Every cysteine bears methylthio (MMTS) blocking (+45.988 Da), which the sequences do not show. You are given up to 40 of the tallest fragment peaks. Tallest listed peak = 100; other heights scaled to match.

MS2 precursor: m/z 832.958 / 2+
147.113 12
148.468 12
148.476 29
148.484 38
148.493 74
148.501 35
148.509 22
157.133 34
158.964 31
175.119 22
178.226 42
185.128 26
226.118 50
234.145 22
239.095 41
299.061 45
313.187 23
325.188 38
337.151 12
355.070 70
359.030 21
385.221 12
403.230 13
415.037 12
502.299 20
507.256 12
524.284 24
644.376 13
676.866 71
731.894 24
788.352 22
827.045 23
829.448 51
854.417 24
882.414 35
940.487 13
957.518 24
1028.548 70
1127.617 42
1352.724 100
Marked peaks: y1 = 147.113; a2 = 157.133; b2 = 185.128; b3 = 313.187; int PQV = 325.188; y3-H2O = 385.221; y3 = 403.230; y4 = 502.299; int PQVAQ = 524.284; y6 = 644.376; y13++ = 676.866; y8 = 829.448; y9-NH3 = 940.487; y9 = 957.518; y10 = 1028.548; y11 = 1127.617; y13 = 1352.724
ID: AIQPQVAQGQAAVQQK (confident)
Modified residues: none
Chemical formula: C71H121N23O23
Calculated monoisotopic mass: 1663.9006 Da
Matched intensity: 45%
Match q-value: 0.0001
Taxon: Mus musculus
Measured neutral mass: 1663.901 Da

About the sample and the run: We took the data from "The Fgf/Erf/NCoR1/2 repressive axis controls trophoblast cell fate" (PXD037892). Source organism: Mus musculus. Protease: trypsin. Ions fragmented via HCD.